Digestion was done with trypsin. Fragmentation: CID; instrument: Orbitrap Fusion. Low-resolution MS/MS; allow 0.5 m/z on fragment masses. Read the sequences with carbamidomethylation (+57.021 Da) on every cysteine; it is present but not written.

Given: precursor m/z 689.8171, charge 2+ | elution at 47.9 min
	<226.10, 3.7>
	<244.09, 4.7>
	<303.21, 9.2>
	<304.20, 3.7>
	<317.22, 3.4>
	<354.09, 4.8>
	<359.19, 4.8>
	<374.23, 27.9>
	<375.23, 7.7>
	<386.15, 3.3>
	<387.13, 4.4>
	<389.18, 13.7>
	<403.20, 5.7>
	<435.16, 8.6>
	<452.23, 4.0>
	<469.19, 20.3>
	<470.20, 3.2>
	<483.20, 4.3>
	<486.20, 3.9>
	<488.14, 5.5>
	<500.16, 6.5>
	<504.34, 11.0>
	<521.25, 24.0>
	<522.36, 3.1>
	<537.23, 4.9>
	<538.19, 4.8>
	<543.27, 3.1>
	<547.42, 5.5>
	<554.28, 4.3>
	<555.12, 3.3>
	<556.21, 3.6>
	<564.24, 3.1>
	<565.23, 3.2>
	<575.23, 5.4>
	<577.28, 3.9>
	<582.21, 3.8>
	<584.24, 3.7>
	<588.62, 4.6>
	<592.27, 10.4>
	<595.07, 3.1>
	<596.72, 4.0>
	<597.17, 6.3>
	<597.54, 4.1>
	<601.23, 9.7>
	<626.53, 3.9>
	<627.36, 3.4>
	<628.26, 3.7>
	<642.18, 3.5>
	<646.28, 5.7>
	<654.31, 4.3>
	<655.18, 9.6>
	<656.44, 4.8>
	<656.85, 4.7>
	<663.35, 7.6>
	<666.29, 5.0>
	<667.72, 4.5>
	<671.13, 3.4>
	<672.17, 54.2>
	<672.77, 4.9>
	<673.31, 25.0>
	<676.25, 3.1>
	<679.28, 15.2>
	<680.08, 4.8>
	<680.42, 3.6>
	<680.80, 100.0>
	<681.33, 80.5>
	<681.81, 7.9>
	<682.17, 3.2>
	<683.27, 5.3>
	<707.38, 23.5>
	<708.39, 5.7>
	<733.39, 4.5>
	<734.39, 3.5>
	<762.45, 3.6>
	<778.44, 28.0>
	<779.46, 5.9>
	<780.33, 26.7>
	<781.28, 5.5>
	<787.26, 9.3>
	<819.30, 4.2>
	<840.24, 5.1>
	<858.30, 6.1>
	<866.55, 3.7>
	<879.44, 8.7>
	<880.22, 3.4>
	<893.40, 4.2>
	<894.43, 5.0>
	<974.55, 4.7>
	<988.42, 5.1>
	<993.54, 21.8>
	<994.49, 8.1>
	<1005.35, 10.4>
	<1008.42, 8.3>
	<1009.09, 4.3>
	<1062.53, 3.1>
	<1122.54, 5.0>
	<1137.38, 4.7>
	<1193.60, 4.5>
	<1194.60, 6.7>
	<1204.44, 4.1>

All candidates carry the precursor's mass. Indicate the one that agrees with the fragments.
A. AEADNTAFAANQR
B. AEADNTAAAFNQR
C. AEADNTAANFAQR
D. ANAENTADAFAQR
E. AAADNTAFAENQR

Candidate D.

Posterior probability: 99%
Interpreted peaks:
y_2: 303.21
y_3: 374.23
y_3 13C: 375.23
b_4: 386.15
b_5-17: 483.20
b_5: 500.16
y_4-17: 504.34
y_4: 521.25
y_4 13C: 522.36
b_6-17: 584.24
y_5: 592.27
b_6: 601.23
b_7-17: 655.18
b_7: 672.17
prec-18(2+): 680.80
y_6: 707.38
y_6 13C: 708.39
y_7: 778.44
y_7 13C: 779.46
b_8: 787.26
b_9-18: 840.24
b_9: 858.30
y_8: 879.44
b_10-17: 988.42
y_9: 993.54
y_9 13C: 994.49
b_10: 1005.35
y_10: 1122.54
y_11: 1193.60
b_12: 1204.44